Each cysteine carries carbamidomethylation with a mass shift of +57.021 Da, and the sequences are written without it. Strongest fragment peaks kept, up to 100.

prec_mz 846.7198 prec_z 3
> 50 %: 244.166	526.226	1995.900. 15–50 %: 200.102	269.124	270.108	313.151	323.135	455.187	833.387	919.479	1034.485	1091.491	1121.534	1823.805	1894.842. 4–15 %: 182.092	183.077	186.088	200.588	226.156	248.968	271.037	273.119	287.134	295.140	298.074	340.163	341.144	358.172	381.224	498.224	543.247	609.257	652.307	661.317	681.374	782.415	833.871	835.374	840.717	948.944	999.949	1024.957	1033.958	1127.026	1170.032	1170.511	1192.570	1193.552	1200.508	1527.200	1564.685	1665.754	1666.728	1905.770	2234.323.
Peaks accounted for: 182.092 = b2-H2O; 183.077 = b2-NH3; 186.088 = int(AN); 200.102 = b2; 226.156 = y2-H2O; 244.166 = y2; 269.124 = b3-H2O; 270.108 = b3-NH3; 273.119 = int(SAN); 287.134 = b3; 340.163 = b4-H2O; 341.144 = b4-NH3; 358.172 = b4; 381.224 = y3; 455.187 = b5-NH3; 526.226 = b6-NH3; 543.247 = b6; 652.307 = y12-NH3^2; 681.374 = y6; 782.415 = y7; 833.387 = y15^2; 840.717 = p-H2O^3; 919.479 = y8; 1024.957 = y20-H2O^2; 1033.958 = y20^2; 1034.485 = y9; 1121.534 = y10; 1170.032 = y23^2; 1192.570 = y11; 1200.508 = b13-H2O; 1564.685 = y14; 1665.754 = y15; 1823.805 = y17; 1894.842 = y18; 1995.900 = y19
First choice: QASANATASATEDQASDHTAQTHPK
ID confidence: 99%
Error: -0.1 ppm; Explained intensity: 77%; Protein match: DUF1687 domain-containing protein (BJF96_g8773, A0A2J8F9H1); Residues the ladder does not order: Q1-A2, S9-A10, E12-Q14, A20-T22, P24-K25

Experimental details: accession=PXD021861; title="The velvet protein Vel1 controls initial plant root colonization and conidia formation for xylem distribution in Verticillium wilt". Derived from Verticillium dahliae JR2. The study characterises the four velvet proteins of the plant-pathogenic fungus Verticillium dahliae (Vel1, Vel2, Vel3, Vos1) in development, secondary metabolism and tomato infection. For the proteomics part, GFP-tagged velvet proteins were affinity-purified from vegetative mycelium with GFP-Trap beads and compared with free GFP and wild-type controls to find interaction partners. Sample details: strain: JR2; material: mycelium; medium: potato dextrose medium; time: 72 h growth; extract: GFP-Trap affinity pull-down. Proteins were subjected to digestion with trypsin. Measurements were performed with Q Exactive HF as the instrument. Charge deconvolution was applied to those fragments whose charge was readable.